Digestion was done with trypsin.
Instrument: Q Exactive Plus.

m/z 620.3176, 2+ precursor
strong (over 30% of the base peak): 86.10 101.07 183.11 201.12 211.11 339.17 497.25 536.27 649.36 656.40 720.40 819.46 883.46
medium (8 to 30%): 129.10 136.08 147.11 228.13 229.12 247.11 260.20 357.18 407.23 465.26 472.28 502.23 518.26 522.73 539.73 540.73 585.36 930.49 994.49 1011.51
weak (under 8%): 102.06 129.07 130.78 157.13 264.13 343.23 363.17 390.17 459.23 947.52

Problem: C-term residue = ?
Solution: Lysine [K].

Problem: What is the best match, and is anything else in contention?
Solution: EVQYAIEM[Oxidation]IK (high)

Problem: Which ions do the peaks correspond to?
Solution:
- immonium Q, 101.07
- a2, 201.12
- b3-H2O, 339.17
- y4, 536.27
- y6, 720.40
- b2-H2O, 211.11
- y7-CH4SO, 819.46
- y5, 649.36
- y7, 883.46
- y8-H2O^2, 497.25
- immonium L/I, 86.10
- y6-CH4SO, 656.40
- b2, 229.12
- y3, 407.23
- int VQ, 228.13
- y5-CH4SO, 585.36
- y4-CH4SO, 472.28
- b3, 357.18
- b4-H2O, 502.23
- y1, 147.11
- y8, 1011.51
- immonium Y, 136.08
- y8-NH3, 994.49
- y2, 260.20
- y4-H2O, 518.26
- y1-H2O, 129.10
- int IEM[Oxidation], 390.17
- y8-CH4SO, 947.52
- a1, 102.06
- y3-CH4SO, 343.23
- int QYA, 363.17

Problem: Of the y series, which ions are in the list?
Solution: y1, y2, y3, y4, y5, y6, y7 and y8.

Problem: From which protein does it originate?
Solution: Protein farnesyltransferase/geranylgeranyltransferase type-1 subunit alpha (fnta.S, A9ULW7), residues 252 to 261.